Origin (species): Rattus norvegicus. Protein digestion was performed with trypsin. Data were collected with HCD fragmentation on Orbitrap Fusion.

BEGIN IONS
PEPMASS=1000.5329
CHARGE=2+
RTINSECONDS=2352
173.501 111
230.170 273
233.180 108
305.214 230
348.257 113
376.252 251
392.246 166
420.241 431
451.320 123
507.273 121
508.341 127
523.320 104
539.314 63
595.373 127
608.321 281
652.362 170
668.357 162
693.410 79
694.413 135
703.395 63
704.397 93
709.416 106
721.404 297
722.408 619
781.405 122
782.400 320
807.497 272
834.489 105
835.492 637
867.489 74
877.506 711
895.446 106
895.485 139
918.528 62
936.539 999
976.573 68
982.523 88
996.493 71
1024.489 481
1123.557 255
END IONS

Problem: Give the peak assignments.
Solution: 451.320 y1, 508.341 y2, 595.373 y3, 709.416 y4, 877.506 y6, 976.573 y7, 376.252 b1, 523.320 b2, 652.362 b3, 781.405 b4, 895.446 b5, 1024.489 b6, 1123.557 b7, 348.257 a1, 996.493 a6, 305.214 cleaved tag

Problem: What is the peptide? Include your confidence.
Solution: (tmtpro)-AFEENEVPANSGK(tmtpro), probability 0.99